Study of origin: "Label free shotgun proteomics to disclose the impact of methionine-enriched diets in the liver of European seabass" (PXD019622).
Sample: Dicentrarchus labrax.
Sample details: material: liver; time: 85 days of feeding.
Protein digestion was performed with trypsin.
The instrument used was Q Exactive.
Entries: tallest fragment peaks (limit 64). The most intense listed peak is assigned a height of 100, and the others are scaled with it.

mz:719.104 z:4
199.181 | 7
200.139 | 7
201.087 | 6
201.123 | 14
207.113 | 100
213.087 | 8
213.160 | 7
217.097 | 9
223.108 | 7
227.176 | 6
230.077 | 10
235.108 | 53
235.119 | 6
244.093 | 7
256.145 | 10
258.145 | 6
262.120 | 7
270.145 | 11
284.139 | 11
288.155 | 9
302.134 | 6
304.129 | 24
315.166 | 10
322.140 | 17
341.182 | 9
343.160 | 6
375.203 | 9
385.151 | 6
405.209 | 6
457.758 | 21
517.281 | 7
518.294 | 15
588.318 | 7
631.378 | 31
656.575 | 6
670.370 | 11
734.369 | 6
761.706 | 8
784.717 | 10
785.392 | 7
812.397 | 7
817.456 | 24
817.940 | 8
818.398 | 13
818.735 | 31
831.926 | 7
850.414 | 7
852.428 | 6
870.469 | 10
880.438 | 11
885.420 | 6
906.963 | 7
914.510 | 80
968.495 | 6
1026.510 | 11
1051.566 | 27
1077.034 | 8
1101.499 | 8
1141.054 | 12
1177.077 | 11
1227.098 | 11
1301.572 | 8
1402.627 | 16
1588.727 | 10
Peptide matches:
- YASVTAETDWDRLAQDHPWLLTER | very high
Mods: none
Matched intensity: 71%
Observed mass: 2872.387 Da
Order taken from the database: Y1-A2, E7-D9, W10-D11, R12-D16, T22-R24
Fragment assignments: 199.181 = int LL-CO, 201.087 = int AE, 201.123 = int VT, 207.113 = a(2), 217.097 = b(2)-H2O, 227.176 = int LL, 235.108 = b(2), 235.119 = int HP, 244.093 = int QD, 256.145 = int PW-CO, 258.145 = int ASV, 270.145 = int SVT-H2O, 284.139 = int PW, 288.155 = int SVT, 302.134 = int TAE, 304.129 = b(3)-H2O, 322.140 = b(3), 405.209 = y(3), 457.758 = y(7)^2, 517.281 = y(8)-H2O^2, 518.294 = y(4), 631.378 = y(5), 784.717 = y(19)^3, 817.456 = y(6), 817.940 = y(13)^2, 818.398 = y(20)^3, 818.735 = y(20)^3 isotope, 880.438 = y(22)^3, 914.510 = y(7), 968.495 = y(15)^2, 1051.566 = y(8), 1141.054 = y(18)^2, 1227.098 = y(20)^2